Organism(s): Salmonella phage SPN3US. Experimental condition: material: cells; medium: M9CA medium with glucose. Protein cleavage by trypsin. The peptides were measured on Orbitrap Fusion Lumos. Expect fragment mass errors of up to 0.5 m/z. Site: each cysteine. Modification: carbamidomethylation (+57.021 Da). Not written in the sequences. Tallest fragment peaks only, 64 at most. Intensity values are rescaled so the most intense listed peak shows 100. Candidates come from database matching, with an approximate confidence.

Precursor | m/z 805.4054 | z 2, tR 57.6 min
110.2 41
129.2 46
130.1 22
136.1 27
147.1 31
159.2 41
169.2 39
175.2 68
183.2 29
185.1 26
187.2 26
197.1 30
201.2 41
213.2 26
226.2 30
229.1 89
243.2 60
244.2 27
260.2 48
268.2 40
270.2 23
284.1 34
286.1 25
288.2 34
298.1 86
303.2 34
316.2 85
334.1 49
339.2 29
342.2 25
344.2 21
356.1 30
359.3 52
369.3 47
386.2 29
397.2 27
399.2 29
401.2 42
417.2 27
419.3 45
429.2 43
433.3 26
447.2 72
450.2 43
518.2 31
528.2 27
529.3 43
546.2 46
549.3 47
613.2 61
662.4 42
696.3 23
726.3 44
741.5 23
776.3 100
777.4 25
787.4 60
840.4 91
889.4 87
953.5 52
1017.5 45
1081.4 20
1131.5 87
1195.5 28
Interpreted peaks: immonium Y (136.1), y1 (175.2), a2 (201.2), b2 (229.1), y2-NH3 (286.1), a3 (288.2), b3-H2O (298.1), y2 (303.2), b3 (316.2), b4-H2O (397.2), y3-NH3 (433.3), y3 (450.2), b5 (529.3), y4 (613.2), y5 (726.3), y6 (840.4), y7 (953.5), y8 (1081.4), y9 (1195.5)
First choice: IDSVNQLNLYM(+15.99)QR (prob. 0.99)
Formula: C68H112N20O23S; Calculated mass: 1608.7930 Da; Matched intensity: 34%; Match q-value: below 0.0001; Protein match: Uncharacterized protein (SPN3US_0047, G5DEE0); Residues: 27-39; Species: Salmonella phage; Residues whose order the peaks leave open: I1-D2